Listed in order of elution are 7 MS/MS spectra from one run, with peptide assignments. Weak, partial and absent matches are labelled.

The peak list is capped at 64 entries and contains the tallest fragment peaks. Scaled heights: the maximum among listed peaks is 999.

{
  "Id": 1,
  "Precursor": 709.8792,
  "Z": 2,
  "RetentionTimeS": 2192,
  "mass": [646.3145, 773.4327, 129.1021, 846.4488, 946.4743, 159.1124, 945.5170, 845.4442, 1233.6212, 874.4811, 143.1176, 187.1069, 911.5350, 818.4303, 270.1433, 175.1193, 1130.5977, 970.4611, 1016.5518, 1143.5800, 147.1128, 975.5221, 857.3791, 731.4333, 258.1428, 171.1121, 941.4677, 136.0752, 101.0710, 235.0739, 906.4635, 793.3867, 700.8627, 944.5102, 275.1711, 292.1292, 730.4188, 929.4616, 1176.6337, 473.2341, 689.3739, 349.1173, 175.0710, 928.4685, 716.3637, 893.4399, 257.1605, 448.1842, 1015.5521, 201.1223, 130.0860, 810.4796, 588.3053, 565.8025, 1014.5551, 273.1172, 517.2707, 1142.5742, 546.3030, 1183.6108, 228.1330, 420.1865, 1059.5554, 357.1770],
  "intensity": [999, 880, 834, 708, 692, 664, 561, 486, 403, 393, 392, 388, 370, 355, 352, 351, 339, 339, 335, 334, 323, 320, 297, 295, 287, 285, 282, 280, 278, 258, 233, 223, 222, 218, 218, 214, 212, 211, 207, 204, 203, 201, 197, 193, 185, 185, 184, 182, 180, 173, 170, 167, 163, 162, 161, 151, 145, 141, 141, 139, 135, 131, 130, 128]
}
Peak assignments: y1 +K 147.1128; y2 +Q 275.1711; y4 +RD 546.3030; y6 +AL 730.4188; y7 +D 845.4442; y8 +V 944.5102; y9 +A 1015.5521; b2 +SS 175.0710; b5 +LNA 473.2341; b11 1142.5742; y1-H2O 129.1021; y1-NH3 130.0860; y2-H2O 257.1605; y2-NH3 258.1428; b3-H2O 270.1433; immonium Q 101.0710; y7 isotope 846.4488; y8 isotope 945.5170; y9 isotope 1016.5518; b11 isotope 1143.5800
Likeliest peptide: SSLNAVDALRDQK with an M+2 precursor
Confidence in the match: very high, 99%
Modified residues: none | Matched intensity: 33%

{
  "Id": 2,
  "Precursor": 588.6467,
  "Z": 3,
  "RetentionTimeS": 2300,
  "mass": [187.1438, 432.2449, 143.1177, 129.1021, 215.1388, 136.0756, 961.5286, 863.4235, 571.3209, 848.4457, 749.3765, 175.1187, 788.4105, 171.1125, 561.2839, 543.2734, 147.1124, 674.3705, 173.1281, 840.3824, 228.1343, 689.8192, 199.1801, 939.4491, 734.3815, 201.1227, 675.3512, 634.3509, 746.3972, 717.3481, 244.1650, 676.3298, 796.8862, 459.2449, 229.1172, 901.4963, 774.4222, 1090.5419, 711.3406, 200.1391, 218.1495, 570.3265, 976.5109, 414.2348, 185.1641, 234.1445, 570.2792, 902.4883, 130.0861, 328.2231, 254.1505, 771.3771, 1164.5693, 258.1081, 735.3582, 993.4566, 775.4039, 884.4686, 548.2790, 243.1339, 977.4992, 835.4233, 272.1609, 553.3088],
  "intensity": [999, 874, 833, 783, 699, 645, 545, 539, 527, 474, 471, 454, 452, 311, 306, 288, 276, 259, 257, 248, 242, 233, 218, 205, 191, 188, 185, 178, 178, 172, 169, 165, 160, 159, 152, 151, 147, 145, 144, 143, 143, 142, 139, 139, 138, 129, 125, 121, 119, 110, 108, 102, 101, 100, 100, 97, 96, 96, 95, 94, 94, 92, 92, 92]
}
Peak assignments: y1 +K 147.1124; y2 +A 218.1495; y7 717.3481; y9 +FL 977.4992; y1-H2O 129.1021; y1-NH3 130.0861; y2-H2O 200.1391; y2-NH3 201.1227; b13-NH3^2 735.3582; a2 199.1801
Likeliest peptide: LLNEKGEFLNAEQGAK with an M+3 precursor
Confidence in the match: moderate, 65%

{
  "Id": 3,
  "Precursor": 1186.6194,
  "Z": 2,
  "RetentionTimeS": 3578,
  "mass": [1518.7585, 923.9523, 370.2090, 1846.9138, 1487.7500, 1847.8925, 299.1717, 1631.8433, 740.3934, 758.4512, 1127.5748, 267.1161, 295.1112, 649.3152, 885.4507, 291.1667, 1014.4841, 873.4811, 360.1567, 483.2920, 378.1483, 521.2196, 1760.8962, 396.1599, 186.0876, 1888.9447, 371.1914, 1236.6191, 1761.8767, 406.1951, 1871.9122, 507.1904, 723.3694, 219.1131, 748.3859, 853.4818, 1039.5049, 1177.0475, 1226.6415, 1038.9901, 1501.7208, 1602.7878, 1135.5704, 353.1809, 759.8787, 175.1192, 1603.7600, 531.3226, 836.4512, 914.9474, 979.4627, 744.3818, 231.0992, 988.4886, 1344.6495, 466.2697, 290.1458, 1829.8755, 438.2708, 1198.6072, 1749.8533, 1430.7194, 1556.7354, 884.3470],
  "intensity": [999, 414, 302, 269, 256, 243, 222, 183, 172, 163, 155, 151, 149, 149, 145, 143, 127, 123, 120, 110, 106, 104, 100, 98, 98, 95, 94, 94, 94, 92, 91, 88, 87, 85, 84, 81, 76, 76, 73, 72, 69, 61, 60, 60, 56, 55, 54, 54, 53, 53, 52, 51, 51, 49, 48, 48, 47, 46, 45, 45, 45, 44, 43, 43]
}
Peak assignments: y1 +R 175.1192; y2 +D 290.1458; y4 +LK 531.3226; y6 +QV 758.4512; y7 +D 873.4811; y9 +FD 1135.5704; y10 +T 1236.6191; y13 +PNA 1518.7585; y13^2 759.8787; y14 +L 1631.8433; y15 +E 1760.8962; y16 +Q 1888.9447; b2 +AN 186.0876; b3 +I 299.1717; b4 +A 370.2090; b5 +I 483.2920; b7 +QE 740.3934; b8 +L 853.4818; y13-NH3 1501.7208; y16-NH3 1871.9122; b4-NH3 353.1809; b5-NH3 466.2697; b7-NH3 723.3694; b8-NH3 836.4512; int IQE 371.1914
Likeliest peptide: ANIAIQELPNATFDDQVLKDR with an M+1 precursor
Confidence in the match: very high, 98%
Modified residues: none | Matched intensity: 46%

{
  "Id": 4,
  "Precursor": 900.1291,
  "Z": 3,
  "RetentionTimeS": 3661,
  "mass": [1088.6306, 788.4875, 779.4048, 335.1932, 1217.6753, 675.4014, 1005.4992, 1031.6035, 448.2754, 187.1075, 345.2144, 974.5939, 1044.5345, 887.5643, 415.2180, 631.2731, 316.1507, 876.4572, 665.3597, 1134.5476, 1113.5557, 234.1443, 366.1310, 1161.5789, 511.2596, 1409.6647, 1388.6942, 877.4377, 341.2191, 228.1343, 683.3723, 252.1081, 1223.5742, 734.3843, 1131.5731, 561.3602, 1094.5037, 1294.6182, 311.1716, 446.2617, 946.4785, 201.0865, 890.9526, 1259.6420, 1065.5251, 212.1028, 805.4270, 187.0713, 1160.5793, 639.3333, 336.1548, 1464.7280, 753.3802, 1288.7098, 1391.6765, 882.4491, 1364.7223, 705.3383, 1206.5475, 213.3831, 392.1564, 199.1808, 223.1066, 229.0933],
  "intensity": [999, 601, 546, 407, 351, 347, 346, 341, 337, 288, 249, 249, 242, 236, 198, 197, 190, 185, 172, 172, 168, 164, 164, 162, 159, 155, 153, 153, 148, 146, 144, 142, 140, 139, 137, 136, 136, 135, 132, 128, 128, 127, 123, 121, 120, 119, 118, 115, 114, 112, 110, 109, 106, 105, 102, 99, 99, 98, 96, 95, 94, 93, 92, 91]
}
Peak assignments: y2 +SK 234.1443; y3 +T 335.1932; y4 +I 448.2754; y5 +I 561.3602; y6 +N 675.4014; y7 +L 788.4875; y8 +V 887.5643; y9 +S 974.5939; y10 +G 1031.6035; y11 +G 1088.6306; y12 +E 1217.6753; y13 +A 1288.7098; b2 +SV 187.1075; b3 +E 316.1507; b4 +V 415.2180; b6 +IH 665.3597; b7 +N 779.4048; b8 +P 876.4572; b10 +PA 1044.5345; b11 +S 1131.5731; b13 +YD 1409.6647; b13^2 705.3383; b11-H2O 1113.5557; int DA 187.0713; int AE 201.0865; int NP 212.1028; int LN 228.1343; int HN 252.1081; int LNI 341.2191; int SYD 366.1310; int PPASYD 631.2731
Likeliest peptide: SVEVIHNPPASYDAEGGSVLNIITSK with an M+1 precursor
Confidence in the match: very high, 99%
Modified residues: none | Matched intensity: 64%

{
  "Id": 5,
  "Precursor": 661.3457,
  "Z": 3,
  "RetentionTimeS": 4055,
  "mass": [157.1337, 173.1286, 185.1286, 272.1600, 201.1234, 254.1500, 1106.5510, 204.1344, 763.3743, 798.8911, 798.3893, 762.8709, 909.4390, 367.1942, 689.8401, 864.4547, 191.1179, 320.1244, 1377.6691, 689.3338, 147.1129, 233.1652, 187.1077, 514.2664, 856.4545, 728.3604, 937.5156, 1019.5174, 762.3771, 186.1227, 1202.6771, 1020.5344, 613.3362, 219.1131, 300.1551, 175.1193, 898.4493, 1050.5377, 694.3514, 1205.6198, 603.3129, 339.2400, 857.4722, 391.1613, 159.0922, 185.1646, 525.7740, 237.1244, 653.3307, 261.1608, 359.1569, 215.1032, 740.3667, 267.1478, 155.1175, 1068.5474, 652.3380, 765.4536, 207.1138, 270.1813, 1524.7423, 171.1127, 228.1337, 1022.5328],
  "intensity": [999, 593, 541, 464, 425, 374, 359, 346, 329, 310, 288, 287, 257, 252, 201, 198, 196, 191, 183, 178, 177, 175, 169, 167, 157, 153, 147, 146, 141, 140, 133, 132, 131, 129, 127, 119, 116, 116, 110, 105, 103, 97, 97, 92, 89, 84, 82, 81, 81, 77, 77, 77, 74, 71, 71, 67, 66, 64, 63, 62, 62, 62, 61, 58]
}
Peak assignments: y1 +K 147.1129; y2 +G 204.1344; y3 +Y 367.1942; y4 +F 514.2664; y5 +V 613.3362; y6 +D 728.3604; y7 +K 856.4545; y8 +Y 1019.5174; y9 +S 1106.5510; y10 +V 1205.6198; y10^2 603.3129; y12 +GD 1377.6691; y12^2 689.3338; y13 +F 1524.7423; y13^2 762.8709; y14^2 +A 798.3893; y16^2 +SI 898.4493; b2 +AL 185.1286; b3 +S 272.1600; y2-H2O 186.1227; y2-NH3 187.1077; b3-H2O 254.1500; a2 157.1337; int LS-CO 173.1286; int AF-CO 191.1179; int LS 201.1234; int DV 215.1032; int AF 219.1131; int FGD 320.1244; int GDVS 359.1569; int AFGD 391.1613; y12^2 isotope 689.8401; y13^2 isotope 763.3743; y14^2 isotope 798.8911
Likeliest peptide: ALSIAFGDVSYKDVFYGK with an M+2 precursor
Confidence in the match: very high, 99%
Modified residues: none | Matched intensity: 74%

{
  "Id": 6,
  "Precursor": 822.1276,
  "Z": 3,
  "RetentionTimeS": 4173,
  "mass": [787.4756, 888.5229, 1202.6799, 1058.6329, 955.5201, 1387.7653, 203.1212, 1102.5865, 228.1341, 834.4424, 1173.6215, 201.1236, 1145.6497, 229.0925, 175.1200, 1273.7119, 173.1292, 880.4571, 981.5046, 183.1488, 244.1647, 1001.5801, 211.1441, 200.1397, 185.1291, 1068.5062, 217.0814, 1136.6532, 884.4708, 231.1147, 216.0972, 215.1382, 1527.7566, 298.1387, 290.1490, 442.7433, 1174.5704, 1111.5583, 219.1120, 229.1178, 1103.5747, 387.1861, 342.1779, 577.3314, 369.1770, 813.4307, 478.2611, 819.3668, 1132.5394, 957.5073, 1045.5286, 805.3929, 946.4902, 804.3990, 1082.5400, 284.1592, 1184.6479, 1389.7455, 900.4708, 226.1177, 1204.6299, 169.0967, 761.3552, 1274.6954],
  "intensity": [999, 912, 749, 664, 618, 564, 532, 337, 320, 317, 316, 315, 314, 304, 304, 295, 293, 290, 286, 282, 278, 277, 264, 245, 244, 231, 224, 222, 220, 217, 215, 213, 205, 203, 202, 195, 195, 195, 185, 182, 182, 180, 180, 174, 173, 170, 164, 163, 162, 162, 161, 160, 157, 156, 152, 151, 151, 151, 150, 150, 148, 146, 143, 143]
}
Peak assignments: -
Likeliest peptide: unidentified

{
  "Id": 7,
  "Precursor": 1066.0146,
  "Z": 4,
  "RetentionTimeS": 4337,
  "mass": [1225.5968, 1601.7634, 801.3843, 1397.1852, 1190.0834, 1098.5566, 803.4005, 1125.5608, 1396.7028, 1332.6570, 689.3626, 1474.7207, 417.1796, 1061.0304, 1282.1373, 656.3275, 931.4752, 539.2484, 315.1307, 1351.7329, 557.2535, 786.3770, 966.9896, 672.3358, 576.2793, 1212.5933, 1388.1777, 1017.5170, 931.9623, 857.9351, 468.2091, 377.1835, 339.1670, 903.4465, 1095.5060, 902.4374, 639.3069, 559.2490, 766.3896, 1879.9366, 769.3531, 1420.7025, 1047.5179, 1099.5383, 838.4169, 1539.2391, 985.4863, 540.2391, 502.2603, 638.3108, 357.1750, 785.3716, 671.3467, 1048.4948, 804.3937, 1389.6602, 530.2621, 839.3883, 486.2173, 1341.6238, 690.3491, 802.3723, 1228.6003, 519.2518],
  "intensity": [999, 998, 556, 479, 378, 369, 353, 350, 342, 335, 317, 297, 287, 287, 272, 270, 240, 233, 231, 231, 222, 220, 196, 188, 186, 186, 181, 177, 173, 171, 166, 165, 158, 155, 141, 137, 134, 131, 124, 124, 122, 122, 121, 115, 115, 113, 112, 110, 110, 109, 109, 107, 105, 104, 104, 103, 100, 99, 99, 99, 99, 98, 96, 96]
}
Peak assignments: y8 766.3896; y9 +H 903.4465; y12 +PVE 1228.6003; y17^2 857.9351; y18^2 +F 931.4752; y19^2 +A 966.9896; y20^2 +T 1017.5170; y21^2 +S 1061.0304; y22^2 +E 1125.5608; y23^2 +E 1190.0834; y24^2 +A 1225.5968; y25^2 +I 1282.1373; y26^2 +T 1332.6570; y27^2 +Q 1396.7028; y29^2 +GV 1474.7207; y30^2 +E 1539.2391; b3 +ELN 357.1750; b4 +E 486.2173; b5 +A 557.2535; b6 +V 656.3275; y27-NH3^2 1388.1777; b3-H2O 339.1670; b4-H2O 468.2091; b5-H2O 539.2484; b5-NH3 540.2391; b6-H2O 638.3108; b6-NH3 639.3069; b7-H2O 801.3843; b7-NH3 802.3723; int NEA 315.1307
Likeliest peptide: ELNEAVYSNYEGVQTIAEESTAFSGVSRPVEHGGLGFGMK with an M+1 precursor
Confidence in the match: high, 95%
Alternative assignments: ELNEAVYSN(+0.98)YEGVQTIAEESTAFSGVSRPVEHGGLGFGMK [very low, 5%]
Deamidation and a 13C precursor both add about 1 Da.
Modified residues: none | Matched intensity: 53%

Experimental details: organism=Maribacter sp. MAR_2009_72. The study asks how particle-associated Maribacter strains degrade laminarin without a canonical polysaccharide utilization locus. Maribacter sp. MAR_2009_72 was grown on limiting casamino acids alone or with added laminarin, glucose or galactose, in triplicate cultures, and whole-cell proteomes were compared. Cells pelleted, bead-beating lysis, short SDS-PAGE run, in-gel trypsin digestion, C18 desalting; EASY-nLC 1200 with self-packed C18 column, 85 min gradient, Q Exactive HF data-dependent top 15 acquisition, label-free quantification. Conditions of this sample: strain: MAR_2009_72 (DSM 29384); material: cells; medium: HaHa_100V with 0.3 g/L casamino acids; treatment: galactose; dose: 2 g/L; time: harvest at OD600 0.25. Digested with trypsin. Instrument and fragmentation method: Q Exactive HF, HCD.